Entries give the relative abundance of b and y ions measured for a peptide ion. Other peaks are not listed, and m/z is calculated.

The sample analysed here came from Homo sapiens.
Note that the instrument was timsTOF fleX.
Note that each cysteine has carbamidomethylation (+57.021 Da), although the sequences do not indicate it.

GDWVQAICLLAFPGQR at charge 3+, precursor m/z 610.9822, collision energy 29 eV
359.135:532 "b_3",
457.252:403 "y_4",
586.262:1000 "b_5",
604.320:727 "y_5",
675.357:636 "y_6",
687.372:935 "y_12²⁺",
770.383:935 "b_7",
788.441:818 "y_7",
1043.498:675 "b_9",
1061.556:442 "y_9",
1227.619:675 "b_11"

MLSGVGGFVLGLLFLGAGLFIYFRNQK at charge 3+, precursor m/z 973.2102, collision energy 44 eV
245.132:313 "b_2",
389.185:782 "b_4",
389.214:442 "y_3",
488.254:231 "b_5",
545.275:408 "b_6",
602.297:490 "b_7",
678.875:401 "y_11²⁺",
707.385:177 "y_12²⁺",
749.365:374 "b_8",
837.462:401 "y_14²⁺",
848.433:286 "b_9",
855.447:456 "y_6",
894.004:415 "y_15²⁺",
950.546:544 "y_16²⁺",
961.518:204 "b_10",
968.531:694 "y_7",
979.057:1000 "y_17²⁺",
1035.599:490 "y_18²⁺",
1085.133:449 "y_19²⁺",
1115.600:442 "y_8",
1215.688:469 "y_22²⁺",
1244.707:551 "b_13",
1337.249:340 "y_25²⁺"

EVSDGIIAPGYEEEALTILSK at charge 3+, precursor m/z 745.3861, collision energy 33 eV
229.118:337 "b_2",
234.145:528 "y_2",
316.150:393 "b_3",
347.229:313 "y_3",
431.177:356 "b_4",
437.766:853 "y_8²⁺",
460.313:829 "y_4",
488.199:503 "b_5",
502.287:558 "y_9²⁺",
561.361:546 "y_5",
566.808:663 "y_10²⁺",
601.283:798 "b_6",
674.445:448 "y_6",
714.367:405 "b_7",
725.377:417 "y_13²⁺",
745.482:736 "y_7",
760.896:1000 "y_14²⁺",
785.404:528 "b_8",
874.524:675 "y_8",
882.457:350 "b_9",
939.478:276 "b_10",
1003.520:386 "y_19²⁺",
1003.567:325 "y_9",
1102.542:221 "b_11",
1132.610:301 "y_10",
1231.584:350 "b_12",
1295.673:295 "y_11",
1352.694:80 "y_12",
1489.669:67 "b_14",
1560.706:325 "b_15"

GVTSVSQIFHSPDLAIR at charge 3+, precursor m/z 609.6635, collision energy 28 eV
258.145:196 "b_3",
444.245:279 "b_5",
454.751:373 "y_8²⁺",
472.324:319 "y_4",
528.285:431 "y_9²⁺",
528.777:286 "b_10²⁺",
584.827:232 "y_10²⁺",
587.351:366 "y_5",
648.857:293 "y_11²⁺",
684.404:196 "y_6",
692.373:714 "y_12²⁺",
741.907:598 "y_13²⁺",
770.394:87 "b_15²⁺",
771.436:138 "y_7",
772.420:217 "b_8",
785.423:1000 "y_14²⁺",
826.936:315 "b_16²⁺",
835.947:775 "y_15²⁺",
908.495:254 "y_8",
919.488:196 "b_9",
1055.563:232 "y_9",
1056.547:185 "b_10",
1168.647:185 "y_10",
1383.738:203 "y_12"

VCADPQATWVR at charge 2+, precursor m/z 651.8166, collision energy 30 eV
260.106:346 "b_2",
274.187:245 "y_2",
331.143:472 "b_3",
446.170:136 "b_4",
460.267:259 "y_3",
543.223:388 "b_5",
561.314:38 "y_4",
632.352:252 "y_5",
671.282:189 "b_6",
742.319:112 "b_7",
760.410:290 "y_6",
843.367:35 "b_8",
857.463:734 "y_7",
972.490:147 "y_8",
1043.527:1000 "y_9",
1128.514:157 "b_10",
1203.557:42 "y_10"

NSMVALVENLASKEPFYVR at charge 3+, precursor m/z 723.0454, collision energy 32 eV
202.082:460 "b_2",
333.123:1000 "b_3",
341.190:455 "y_5²⁺",
432.191:471 "b_4",
503.228:310 "b_5",
513.274:545 "y_8²⁺",
584.319:144 "y_4",
605.335:604 "y_10²⁺",
616.312:353 "b_6",
679.361:422 "b_13²⁺",
681.372:278 "y_5",
715.381:358 "b_7",
726.878:711 "y_12²⁺",
776.412:658 "y_13²⁺",
792.409:64 "b_15²⁺",
810.414:337 "y_6",
832.954:326 "y_14²⁺",
868.473:936 "y_15²⁺",
918.007:732 "y_16²⁺",
938.509:380 "y_7",
983.527:385 "y_17²⁺",
1025.542:321 "y_8",
1027.043:545 "y_18²⁺",
1096.579:358 "y_9",
1209.663:128 "y_10",
1551.817:118 "y_13"